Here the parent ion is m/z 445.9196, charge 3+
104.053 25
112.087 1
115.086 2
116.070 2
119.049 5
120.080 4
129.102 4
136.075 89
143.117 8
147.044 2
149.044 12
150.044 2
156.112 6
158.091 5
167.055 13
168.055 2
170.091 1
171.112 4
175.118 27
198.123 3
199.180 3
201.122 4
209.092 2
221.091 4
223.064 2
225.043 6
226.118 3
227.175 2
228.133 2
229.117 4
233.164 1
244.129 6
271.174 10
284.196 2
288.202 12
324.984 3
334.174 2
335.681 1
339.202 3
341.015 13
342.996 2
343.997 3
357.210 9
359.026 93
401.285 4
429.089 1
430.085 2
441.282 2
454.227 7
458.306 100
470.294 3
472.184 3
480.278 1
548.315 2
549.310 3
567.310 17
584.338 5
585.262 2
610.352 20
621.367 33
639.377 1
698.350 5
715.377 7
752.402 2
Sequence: KDILNMYGLLR - confident
Modified residues: none
Calculated monoisotopic mass: 1334.7380 Da
Precursor error: -0.8 ppm
Matched intensity: 64%
Backbone bonds with an ion: 9 of 10
Protein match: Ssp120 protein (DASC09_042050, A0AAV5QPL9)
Ions assigned: 175.118 y1, 288.202 y2, 401.285 y3, 458.306 y4, 621.367 y5, 752.402 y6, 244.129 b2, 357.210 b3, 470.294 b4, 584.338 b5, 715.377 b6, 158.091 y1-17, 271.174 y2-17, 441.282 y4-17, 226.118 b2-18, 339.202 b3-18, 567.310 b5-17, 698.350 b6-17, 143.117 internal GL-28, 171.112 internal GL, 199.180 internal IL-28, 201.122 internal DI-28, 221.091 internal YG, 227.175 internal IL, 228.133 internal LN, 229.117 internal DI, 284.196 internal GLL, 334.174 internal YGL, 104.053 immonium M, 112.087 immonium R-17, 136.075 immonium Y

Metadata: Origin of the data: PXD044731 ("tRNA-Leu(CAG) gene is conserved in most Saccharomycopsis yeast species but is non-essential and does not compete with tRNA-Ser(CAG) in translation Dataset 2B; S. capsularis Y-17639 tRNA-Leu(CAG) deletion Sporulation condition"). Sample from Saccharomycopsis capsularis. Cells scraped from YM agar after 24 days; Preomics iST lysis, LysC/trypsin digestion, optional iST fractionation; C18 nanoLC (60 or 180 min gradient) on Q Exactive, data-dependent top-12 HCD. Sample conditions: strain: NRRL Y-17639; genotype: tRNA-Leu(CAG) deletion; material: cells; treatment: sporulation condition; medium: YM agar; time: 24 days at 25 °C. Digestion of the proteins employed trypsin. The measurements were made on Q Exactive. Where isotope peaks gave a fragment's charge, it was converted to its singly charged m/z.